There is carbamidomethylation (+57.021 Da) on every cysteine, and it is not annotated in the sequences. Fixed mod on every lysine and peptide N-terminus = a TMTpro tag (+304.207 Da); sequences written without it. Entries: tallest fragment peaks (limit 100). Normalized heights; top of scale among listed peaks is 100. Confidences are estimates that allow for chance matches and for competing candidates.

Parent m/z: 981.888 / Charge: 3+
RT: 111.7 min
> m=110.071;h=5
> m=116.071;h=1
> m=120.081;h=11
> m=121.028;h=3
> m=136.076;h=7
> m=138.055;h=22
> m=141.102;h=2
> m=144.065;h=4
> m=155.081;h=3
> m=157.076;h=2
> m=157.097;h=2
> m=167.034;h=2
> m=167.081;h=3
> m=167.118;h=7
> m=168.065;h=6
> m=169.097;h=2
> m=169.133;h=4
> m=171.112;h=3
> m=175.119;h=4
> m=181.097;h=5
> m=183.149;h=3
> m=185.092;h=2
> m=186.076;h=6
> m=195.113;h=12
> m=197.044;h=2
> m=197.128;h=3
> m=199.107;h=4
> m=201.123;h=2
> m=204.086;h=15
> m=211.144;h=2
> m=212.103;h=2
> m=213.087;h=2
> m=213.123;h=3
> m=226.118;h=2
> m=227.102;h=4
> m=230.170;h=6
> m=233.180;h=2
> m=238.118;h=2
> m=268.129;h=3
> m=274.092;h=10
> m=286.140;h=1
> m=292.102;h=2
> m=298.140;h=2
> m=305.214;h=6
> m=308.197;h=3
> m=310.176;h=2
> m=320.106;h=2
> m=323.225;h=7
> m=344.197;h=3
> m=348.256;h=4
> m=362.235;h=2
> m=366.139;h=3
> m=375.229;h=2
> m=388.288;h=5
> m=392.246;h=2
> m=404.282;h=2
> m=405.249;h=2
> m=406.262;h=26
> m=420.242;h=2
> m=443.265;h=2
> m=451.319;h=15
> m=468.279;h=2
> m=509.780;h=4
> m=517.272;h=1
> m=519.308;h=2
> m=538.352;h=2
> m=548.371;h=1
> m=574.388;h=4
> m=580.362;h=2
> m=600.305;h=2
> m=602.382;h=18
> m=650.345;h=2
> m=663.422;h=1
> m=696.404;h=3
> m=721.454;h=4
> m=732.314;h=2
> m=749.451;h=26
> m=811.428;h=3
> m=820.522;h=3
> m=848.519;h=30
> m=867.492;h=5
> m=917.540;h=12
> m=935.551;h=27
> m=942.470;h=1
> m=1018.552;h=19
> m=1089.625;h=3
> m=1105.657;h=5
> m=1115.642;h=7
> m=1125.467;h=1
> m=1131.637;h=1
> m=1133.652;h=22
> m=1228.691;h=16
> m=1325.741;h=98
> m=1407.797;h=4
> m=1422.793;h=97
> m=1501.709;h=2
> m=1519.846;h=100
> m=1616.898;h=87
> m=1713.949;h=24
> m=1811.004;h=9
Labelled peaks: 175.119 y1, 650.345 y6, 1018.552 y10, 509.780 y10^2, 1131.637 y11, 1228.691 y12, 1325.741 y13, 1422.793 y14, 1519.846 y15, 1616.898 y16, 1713.949 y17, 1811.004 y18, 406.262 b1, 602.382 b3, 749.451 b4, 848.519 b5, 935.551 b6, 1133.652 b8, 917.540 b6-H2O, 1115.642 b8-H2O, 574.388 a3, 721.454 a4, 820.522 a5, 1105.657 a8, 157.097 int(SP-CO), 167.081 int(SP-H2O), 167.118 int(PP-CO), 169.133 int(PV-CO), 171.112 int(PT-CO), 181.097 int(PT-H2O), 183.149 int(PL-CO), 185.092 int(SP), 195.113 int(PP), 197.128 int(PV), 199.107 int(PT), 201.123 int(LS), 211.144 int(PL), 268.129 int(SPT-H2O), 286.140 int(SPT), 308.197 int(PPL), 344.197 int(PVF), 405.249 int(PPPL), 443.265 int(PVFV), 120.081 Imm-F, 305.214 whole tag
Putative peptide: TPVFVSPTPPPPPPPLPSALSTSSLR
Confidence: very high, 99%
PTMs: only the fixed ones
Matched intensity: 78%
Cleavages seen: 16 of 25
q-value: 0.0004
Source protein: Actin-binding protein WASF1 (Wasf1, Q5BJU7)
Residues: 316-341
Organism: Rattus norvegicus
Precursor neutral mass: 2942.642 Da
Residues the ladder does not order: P2-V3, P7-T8, P17-L20, S21-L25

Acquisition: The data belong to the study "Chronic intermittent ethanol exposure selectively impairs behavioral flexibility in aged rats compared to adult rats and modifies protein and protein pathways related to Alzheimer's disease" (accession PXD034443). Sample from Rattus norvegicus. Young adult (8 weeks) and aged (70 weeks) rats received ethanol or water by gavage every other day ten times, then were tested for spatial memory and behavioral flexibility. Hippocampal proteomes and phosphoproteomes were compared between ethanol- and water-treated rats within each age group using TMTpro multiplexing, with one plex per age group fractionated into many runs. Sample conditions: material: hippocampus; time: aged (70 weeks old at start); extract: phosphopeptide enrichment; tmt mix: ethanol gavage and water gavage rats; fraction: 4. Cleavage enzyme: trypsin. MS used: Q Exactive HF.